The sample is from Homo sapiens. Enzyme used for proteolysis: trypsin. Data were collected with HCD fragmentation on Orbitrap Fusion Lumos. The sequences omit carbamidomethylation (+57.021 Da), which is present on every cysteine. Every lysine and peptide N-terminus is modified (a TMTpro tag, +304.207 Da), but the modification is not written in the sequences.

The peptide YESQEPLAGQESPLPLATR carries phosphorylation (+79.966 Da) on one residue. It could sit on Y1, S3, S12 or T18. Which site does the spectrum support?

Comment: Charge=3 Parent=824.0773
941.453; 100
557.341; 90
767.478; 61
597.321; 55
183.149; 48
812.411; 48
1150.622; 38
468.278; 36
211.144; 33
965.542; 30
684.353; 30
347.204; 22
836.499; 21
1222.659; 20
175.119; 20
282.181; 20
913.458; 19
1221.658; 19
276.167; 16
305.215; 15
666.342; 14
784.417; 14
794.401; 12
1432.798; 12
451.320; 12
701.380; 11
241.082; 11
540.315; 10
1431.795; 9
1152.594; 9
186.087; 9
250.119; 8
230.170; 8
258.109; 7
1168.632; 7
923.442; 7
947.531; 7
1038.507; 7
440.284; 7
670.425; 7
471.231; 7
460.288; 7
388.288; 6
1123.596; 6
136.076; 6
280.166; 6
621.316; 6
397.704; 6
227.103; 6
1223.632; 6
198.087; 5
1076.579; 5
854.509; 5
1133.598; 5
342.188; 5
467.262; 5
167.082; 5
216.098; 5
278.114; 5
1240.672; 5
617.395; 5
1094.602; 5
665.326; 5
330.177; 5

Result: site S12, YESQEPLAGQES[+79.9663]PLPLATR. Judged by y3 at 347.204, y5 at 557.341 and y7 at 767.478, the fit is to S12 and not to T18. S12 fits b3 at 684.353, b4 at 812.411 and b5 at 941.453; the alternative, S3, fails to. S12 fits b2 at 597.321, b4 at 812.411 and b5 at 941.453; the alternative, Y1, fails to.

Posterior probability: 99%
Explained peaks: 136.076 (imm. Y), 175.119 (y1), 183.149 (int(PL-CO)), 186.087 (int(GQ)), 198.087 (int(SQ-H2O)), 211.144 (int(PL)), 216.098 (int(SQ)), 227.103 (int(EP)), 258.109 (int(QE)), 276.167 (y2), 282.181 (int(PLA)), 305.215 (cleaved tag), 330.177 (y3-NH3), 347.204 (y3), 440.284 (a1), 460.288 (y4), 467.262 (int(PLAGQ)), 468.278 (b1), 540.315 (y5-NH3), 557.341 (y5), 597.321 (b2), 666.342 (b3-H2O), 670.425 (y6), 684.353 (b3), 767.478 (y7), 784.417 (a4), 794.401 (b4-H2O), 812.411 (b4), 836.499 (y8-H3PO4), 913.458 (a5), 923.442 (b5-H2O), 941.453 (b5), 965.542 (y9-H3PO4), 1038.507 (b6), 1150.622 (y11-H3PO4), 1221.658 (y12-H3PO4), 1222.659 (y12-H3PO4 isotope), 1431.795 (y14-H3PO4), 1432.798 (y14-H3PO4 isotope)